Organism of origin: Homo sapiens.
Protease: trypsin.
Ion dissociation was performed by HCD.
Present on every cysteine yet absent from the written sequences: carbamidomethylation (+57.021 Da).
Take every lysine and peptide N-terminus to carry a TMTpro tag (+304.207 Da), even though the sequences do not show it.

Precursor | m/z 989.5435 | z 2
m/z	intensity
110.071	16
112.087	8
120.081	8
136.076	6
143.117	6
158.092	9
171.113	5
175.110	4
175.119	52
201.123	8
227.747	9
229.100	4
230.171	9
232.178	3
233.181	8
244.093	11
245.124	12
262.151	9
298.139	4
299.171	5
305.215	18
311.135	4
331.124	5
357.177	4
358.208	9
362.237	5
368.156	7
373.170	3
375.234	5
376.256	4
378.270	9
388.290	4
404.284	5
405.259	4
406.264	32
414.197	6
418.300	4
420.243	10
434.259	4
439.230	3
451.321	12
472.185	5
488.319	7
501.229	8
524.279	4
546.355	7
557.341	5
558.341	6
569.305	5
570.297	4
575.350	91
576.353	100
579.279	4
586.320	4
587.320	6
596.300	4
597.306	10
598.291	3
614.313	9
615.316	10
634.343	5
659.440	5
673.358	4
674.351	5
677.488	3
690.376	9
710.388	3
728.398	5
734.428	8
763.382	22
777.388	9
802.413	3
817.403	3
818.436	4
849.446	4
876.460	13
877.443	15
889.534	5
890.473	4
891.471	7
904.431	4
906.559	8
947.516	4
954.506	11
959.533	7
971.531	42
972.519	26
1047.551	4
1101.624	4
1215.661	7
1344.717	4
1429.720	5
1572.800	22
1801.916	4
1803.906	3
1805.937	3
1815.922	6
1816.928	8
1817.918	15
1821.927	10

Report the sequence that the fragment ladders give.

The precursor is at m/z 989.5435, its charge is 2+, and its neutral mass is 1977.072 Da.

y ladder from the C-terminus, baseline water + proton = 19.018:
y1 175.119: +156.101 = R
y2 262.151: +87.032 = S
y3 375.234: +113.083 = L/I
y4 488.319: +113.085 = L/I
y5 575.350: +87.031 = S
y6 690.376: +115.026 = D
y7 818.436: +128.060 = Q
y? 1101.624: +283.188 = residues not identified by this step
y? 1215.661: +114.037 = N
y? 1344.717: +129.056 = E
y? 1572.800: +228.083 = a gap (could be M + P, or N + N, in either order)
What remains between the final y ion and the whole peptide (MH+)? 405.28 = T with the terminal +304.21

From the N-terminus, the b series, with one proton (1.007) as its origin:
b1 406.264: +405.257 = T with the terminal +304.21
b? 877.443: +471.179 = residues not identified by this step
b? 1047.551: +170.108 = a gap (could be A + V, or G + L/I, in either order)

b 1047.551 plus y 818.436 differs from the neutral mass plus two protons by 113.10 = L/I

Partial sequence: T[228.083 Da]EN[170.108 Da]LQDSLLSR. Read L as L or I.

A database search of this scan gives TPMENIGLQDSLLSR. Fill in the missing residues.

Gap 228.083 -> PM (228.093)
Gap 170.108 -> IG (170.106)
The peptide's calculated mass is 1977.053 Da.

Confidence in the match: fairly high, 90%
Ions assigned:
- 112.087: immonium R-NH3
- 158.092: y1-NH3
- 175.119: y1
- 245.124: y2-NH3
- 262.151: y2
- 299.171: internal-GLQ
- 305.215: tag ion
- 331.124: internal-QDS
- 357.177: internal-ENI
- 358.208: y3-NH3
- 375.234: y3
- 378.270: a1
- 406.264: b1
- 414.197: internal-ENIG
- 472.185: internal-PMEN
- 488.319: y4
- 557.341: y5-H2O
- 575.350: y5
- 690.376: y6
- 818.436: y7
- 849.446: a5
- 877.443: b5
- 972.519: b6-H2O
- 1047.551: b7
- 1101.624: y10
- 1215.661: y11
- 1344.717: y12
- 1572.800: y14